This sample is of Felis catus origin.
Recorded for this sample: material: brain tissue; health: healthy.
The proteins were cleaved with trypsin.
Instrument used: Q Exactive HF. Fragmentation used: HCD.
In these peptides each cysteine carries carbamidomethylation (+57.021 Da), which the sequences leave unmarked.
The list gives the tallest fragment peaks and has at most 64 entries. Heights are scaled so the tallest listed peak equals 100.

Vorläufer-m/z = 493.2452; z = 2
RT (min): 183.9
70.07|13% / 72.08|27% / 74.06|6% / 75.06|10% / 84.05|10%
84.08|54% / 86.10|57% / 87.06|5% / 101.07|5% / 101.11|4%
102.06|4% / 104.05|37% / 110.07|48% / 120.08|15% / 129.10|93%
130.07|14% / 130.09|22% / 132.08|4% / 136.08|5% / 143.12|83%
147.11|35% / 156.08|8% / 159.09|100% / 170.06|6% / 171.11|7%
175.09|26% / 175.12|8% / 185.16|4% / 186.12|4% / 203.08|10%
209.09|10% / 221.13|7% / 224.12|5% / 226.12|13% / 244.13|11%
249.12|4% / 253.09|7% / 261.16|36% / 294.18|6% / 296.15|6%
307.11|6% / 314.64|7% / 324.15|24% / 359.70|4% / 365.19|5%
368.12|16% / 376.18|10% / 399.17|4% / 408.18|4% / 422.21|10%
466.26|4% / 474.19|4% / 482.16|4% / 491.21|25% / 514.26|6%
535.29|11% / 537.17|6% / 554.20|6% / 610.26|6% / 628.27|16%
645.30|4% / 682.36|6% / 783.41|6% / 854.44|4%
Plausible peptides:
#1 MATFLGSMK (confidence 99%)
Precursor mass error: -1.4 ppm
Bonds covered: 7 of 8
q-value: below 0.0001
Taxon: Felis catus
Neutral mass: 984.476 Da
Order taken from the database: S7-M8
Explained peaks: immonium T 74.06, immonium K-NH3 84.08, immonium L/I 86.10, immonium K 101.11, immonium M 104.05, immonium F 120.08, y1-H2O 129.10, y1-NH3 130.09, y1 147.11, a2 175.09, b2 203.08, y3 365.19, y4 422.21, y5 535.29, y6 682.36, y7 783.41, y8 854.44